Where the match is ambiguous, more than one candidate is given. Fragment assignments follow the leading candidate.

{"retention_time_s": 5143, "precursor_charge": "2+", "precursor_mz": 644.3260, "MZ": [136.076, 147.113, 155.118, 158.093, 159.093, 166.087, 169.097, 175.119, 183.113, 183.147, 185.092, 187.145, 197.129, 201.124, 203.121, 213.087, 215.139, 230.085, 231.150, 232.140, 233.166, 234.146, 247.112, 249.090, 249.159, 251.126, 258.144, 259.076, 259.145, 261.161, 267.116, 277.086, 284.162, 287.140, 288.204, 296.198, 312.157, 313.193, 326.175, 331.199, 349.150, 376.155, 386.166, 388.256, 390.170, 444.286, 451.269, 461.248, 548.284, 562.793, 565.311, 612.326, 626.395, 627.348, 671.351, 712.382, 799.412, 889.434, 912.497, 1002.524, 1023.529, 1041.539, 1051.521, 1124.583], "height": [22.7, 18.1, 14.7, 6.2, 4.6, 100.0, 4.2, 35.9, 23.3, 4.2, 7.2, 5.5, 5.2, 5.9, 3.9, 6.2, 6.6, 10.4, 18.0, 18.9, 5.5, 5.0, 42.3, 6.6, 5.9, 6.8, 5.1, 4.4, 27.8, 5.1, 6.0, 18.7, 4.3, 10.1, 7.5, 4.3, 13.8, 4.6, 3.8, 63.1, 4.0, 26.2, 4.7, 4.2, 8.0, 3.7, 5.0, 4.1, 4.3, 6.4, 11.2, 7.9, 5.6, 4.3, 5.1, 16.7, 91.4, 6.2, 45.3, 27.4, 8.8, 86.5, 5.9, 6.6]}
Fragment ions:
* 136.076 = Y immonium
* 158.093 = y(1)-NH3+
* 175.119 = y(1)+
* 183.113 = b(2)-CH4SO+
* 201.124 = internal-IS
* 247.112 = b(2)+
* 249.090 = internal-M[Oxidation]E-CO
* 259.076 = internal-M[Oxidation]E-H2O
* 277.086 = internal-M[Oxidation]E
* 288.204 = y(2)+
* 312.157 = b(3)-CH4SO+
* 349.150 = internal-SFN
* 376.155 = b(3)+
* 390.170 = internal-M[Oxidation]EI
* 451.269 = y(3)+
* 548.284 = y(4)-NH3+
* 565.311 = y(4)+
* 612.326 = parent-CH4SO++
* 712.382 = y(5)+
* 799.412 = y(6)+
* 912.497 = y(7)+
* 1023.529 = y(8)-H2O+
* 1041.539 = y(8)+
* 1124.583 = y(9)-CH4SO+
Top candidate: VM[Oxidation]EISFNYLR, probability 0.99
Modified residues: oxidation on M2; Calculated mass: 1286.6329 Da; Precursor mass error: +3.5 ppm; Protein match: Zinc-containing alcohol dehydrogenase (732960, Q1HPY0); Location: 242-251

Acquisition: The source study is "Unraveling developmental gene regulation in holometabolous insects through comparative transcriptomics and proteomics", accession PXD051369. Sample organism: Bombyx mori. Sample conditions: material: whole animal; time: pupa, day 3 post-pupation; stage: pupa. Protein digestion was performed with trypsin. Mass spectrometer Orbitrap Exploris 480, fragmentation HCD.